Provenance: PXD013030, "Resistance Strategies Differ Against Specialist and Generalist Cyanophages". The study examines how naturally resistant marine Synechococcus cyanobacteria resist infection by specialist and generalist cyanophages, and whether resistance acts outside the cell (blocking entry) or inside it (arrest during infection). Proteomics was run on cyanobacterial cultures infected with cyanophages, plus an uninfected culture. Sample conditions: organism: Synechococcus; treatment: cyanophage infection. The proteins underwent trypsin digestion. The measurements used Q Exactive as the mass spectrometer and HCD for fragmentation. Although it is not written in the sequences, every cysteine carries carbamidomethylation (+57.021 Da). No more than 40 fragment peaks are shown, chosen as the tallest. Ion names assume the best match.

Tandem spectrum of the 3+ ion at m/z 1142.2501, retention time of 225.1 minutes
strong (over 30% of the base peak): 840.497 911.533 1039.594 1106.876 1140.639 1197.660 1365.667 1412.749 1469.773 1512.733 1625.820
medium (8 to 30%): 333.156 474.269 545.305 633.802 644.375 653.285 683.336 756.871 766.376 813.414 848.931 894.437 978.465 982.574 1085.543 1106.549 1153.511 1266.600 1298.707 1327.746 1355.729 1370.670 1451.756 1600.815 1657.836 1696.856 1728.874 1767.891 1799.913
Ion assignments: y4 474.269; y5 545.305; b12(2+) 633.802; y6 644.375; b6 653.285; b13(2+) 683.336; b14(2+) 756.871; b7 766.376; b15(2+) 813.414; y8 840.497; b16(2+) 848.931; b8 894.437; y9 911.533; y10 982.574; y11 1039.594; y12 1140.639; b11 1153.511; y13 1197.660; b12 1266.600; y14 1298.707; y15 1355.729; b13 1365.667; y16 1412.749; y17-H2O 1451.756; y17 1469.773; b14 1512.733; y18 1600.815; b15 1625.820; y19 1657.836; b16 1696.856; y20 1728.874; b17 1767.891; y21 1799.913
Sequences that fit:
* TDLHDALQGSDLVFIAAGMGGGTGTGAAPVVAEVAR | secure, 99%
Formula: C147H238N42O50S
Calculated mass: 3423.7093 Da
Precursor error: +5.6 ppm
Intensity explained: 85%
Cleavages seen: 24 of 35
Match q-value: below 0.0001
Measured neutral mass: 3423.728 Da
Order taken from the database: T1-A6, G9-D11, P29-V30, E33-R36